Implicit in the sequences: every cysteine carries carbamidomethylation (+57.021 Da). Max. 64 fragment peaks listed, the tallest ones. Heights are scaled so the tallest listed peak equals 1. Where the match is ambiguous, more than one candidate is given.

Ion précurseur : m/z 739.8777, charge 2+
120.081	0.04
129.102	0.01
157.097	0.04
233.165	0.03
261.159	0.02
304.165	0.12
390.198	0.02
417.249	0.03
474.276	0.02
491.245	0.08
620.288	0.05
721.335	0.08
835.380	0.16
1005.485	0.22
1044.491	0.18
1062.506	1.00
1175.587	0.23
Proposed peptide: [Carbamyl]-LFIGGLNTETNEK (prob. 0.85)
Calculated monoisotopic mass: 1477.7413 Da; Matched intensity: 100%; Bond coverage: 9 of 12
Marked peaks: 120.081 = immonium F, 129.102 = a1, 157.097 = b1, 233.165 = int FI-28, 261.159 = int FI, 304.165 = b2, 390.198 = y3, 417.249 = b3, 474.276 = b4, 491.245 = y4, 620.288 = y5, 721.335 = y6, 835.380 = y7, 1005.485 = y9, 1044.491 = y10-18, 1062.506 = y10, 1175.587 = y11

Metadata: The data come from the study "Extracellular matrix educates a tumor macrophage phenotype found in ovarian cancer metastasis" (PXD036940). Sample: Homo sapiens. Sample conditions: clinical group: ovarian cancer metastasis; extract: ECM enrichment, urea solubilization, trypsin digest. The enzyme used for digestion was trypsin. Instrument: Q Exactive.